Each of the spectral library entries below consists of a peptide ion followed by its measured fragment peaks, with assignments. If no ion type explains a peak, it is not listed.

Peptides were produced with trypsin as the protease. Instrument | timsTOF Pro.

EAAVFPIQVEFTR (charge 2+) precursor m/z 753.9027
254.1111 1 b3-H2O
272.1234 3 b3
276.1679 1 y2
343.1945 4 a4
353.1825 2 b4-H2O
371.1898 11 b4
376.1834 1 internal-VEF
423.2318 1 y3
438.2699 2 internal-PIQV
486.7594 1 y8-NH3^2
490.2646 1 a5
500.2483 1 b5-H2O
518.2582 5 b5
552.2749 4 y4
567.3119 1 internal-PIQVE
651.3456 5 y5
714.3809 1 internal-PIQVEF
745.3936 1 precursor-NH3^2
762.3801 2 y6-NH3
779.4022 12 y6
892.4885 7 y7
972.5097 1 y8-NH3
989.5388 100 y8
1136.6063 56 y9
1235.6708 2 y10
1236.6787 3 y10 M+1
1306.7042 2 y11
1506.7920 4 precursor
Conf.: 0.99

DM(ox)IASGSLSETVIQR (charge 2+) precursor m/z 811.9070
263.0668 25 b2
303.1774 16 y2
332.1602 4 internal-M(ox)IA
358.1390 4 b3-H2O
376.1520 21 b3
383.1936 6 b4-CH4SO
416.2603 14 y3
447.1896 29 b4
534.2215 4 b5
573.2262 5 b6-H2O
579.8083 4 y11-H2O^2
616.3755 22 y5
660.2640 20 b7-H2O
671.8636 4 y13-H2O^2
678.2710 9 b7
727.3633 8 b8-CH4SO
745.4147 4 y6
763.3612 5 a8
773.3511 12 b8-H2O
791.3486 5 b8
814.4260 4 y7-H2O
832.4499 66 y7
945.5392 16 y8
1032.5592 23 y9
1089.5873 49 y10
1158.6144 7 y11-H2O
1176.6233 100 y11
1230.6466 4 y12-NH3
1247.6628 31 y12
Conf.: 0.99